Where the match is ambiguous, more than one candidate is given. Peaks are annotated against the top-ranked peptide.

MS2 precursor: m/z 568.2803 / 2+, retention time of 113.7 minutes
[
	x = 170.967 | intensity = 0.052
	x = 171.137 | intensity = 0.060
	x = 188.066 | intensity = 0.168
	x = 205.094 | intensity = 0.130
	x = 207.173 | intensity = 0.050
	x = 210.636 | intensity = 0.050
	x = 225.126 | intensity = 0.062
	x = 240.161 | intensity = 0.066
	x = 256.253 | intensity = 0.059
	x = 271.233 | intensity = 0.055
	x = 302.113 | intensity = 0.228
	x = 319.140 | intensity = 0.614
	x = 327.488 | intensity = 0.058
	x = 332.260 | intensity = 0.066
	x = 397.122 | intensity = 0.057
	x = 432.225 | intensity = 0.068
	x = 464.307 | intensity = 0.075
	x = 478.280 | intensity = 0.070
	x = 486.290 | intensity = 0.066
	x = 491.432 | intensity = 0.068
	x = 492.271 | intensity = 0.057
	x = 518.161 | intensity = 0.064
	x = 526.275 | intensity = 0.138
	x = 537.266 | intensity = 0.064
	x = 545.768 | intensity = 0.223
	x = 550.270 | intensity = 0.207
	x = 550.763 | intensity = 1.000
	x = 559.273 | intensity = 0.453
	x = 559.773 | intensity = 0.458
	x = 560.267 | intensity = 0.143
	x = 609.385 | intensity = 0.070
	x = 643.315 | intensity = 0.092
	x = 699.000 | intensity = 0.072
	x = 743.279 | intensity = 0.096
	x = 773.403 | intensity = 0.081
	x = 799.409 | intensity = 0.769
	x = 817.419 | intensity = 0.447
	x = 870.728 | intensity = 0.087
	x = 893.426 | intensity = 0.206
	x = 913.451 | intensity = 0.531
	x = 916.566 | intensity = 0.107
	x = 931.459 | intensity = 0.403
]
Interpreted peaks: y(7) 817.419, y(8) 931.459, b(2) 205.094, b(3) 319.140, b(4) 432.225, y(7)-H2O 799.409, y(8)-H2O 913.451, b(3)-NH3 302.113, precursor-H2O++ 559.273, precursor-NH3++ 559.773
ID: FGNLGNTHYL
Confidence: 45%
Not ruled out: KNVSGM[+15.9949]AINW 20%; FGNLVTNANW 15%; other 20%
The evidence is split between these peptides.

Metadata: Sample from Homo sapiens. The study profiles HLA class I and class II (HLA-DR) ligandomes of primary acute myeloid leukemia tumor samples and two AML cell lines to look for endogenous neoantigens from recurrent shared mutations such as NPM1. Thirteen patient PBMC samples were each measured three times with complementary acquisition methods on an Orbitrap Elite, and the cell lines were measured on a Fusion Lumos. The sample: material: peripheral blood mononuclear cells; clinical group: acute myeloid leukemia; extract: HLA-bound peptides (immunoprecipitation). The peptides were analyzed without enzymatic digestion. How were the ions fragmented? By CID.